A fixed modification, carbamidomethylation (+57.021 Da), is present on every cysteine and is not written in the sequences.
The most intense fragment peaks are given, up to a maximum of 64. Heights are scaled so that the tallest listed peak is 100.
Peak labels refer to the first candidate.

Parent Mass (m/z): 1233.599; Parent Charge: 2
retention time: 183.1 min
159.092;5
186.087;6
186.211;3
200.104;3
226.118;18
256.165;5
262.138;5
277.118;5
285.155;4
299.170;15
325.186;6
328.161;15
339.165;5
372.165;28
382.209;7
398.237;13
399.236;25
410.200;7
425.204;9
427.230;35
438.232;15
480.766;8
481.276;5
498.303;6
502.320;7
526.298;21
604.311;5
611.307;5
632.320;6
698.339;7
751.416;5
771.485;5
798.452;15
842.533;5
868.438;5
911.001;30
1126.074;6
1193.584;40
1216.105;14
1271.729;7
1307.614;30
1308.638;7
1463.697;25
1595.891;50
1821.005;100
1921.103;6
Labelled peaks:
y(2) 262.14
y(3) 425.20
y(5) 611.31
y(6) 698.34
y(8) 868.44
y(11) 1193.58
y(12) 1307.61
y(14) 1463.70
b(3) 372.17
b(5) 632.32
internal NGI 285.16
internal GQL 299.17
imm W 159.09
Interpretation: WGQLFEELGVNPNNGISSVYDK
ID confidence: 0.90
Not ruled out: none
PTMs: none
Molecular formula: C111H164N28O36
Calculated monoisotopic mass: 2465.1863 Da
Backbone bonds with an ion: 10 of 21
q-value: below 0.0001
Organism: Pseudomonas aeruginosa
Measured neutral mass: 2465.183 Da
Order taken from the database: W1-Q3, L4-F5, E6-L8, G9-V10, P12-N14, G15-I16, S18-V19, D21-K22

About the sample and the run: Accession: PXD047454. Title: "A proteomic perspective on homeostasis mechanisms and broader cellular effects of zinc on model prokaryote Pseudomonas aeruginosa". The origin of the sample is Pseudomonas aeruginosa PAO1. The sample: material: cells; medium: M9 minimal medium; time: 16 h (mid-log phase). Cleavage enzyme: trypsin. The instrument used was Q Exactive.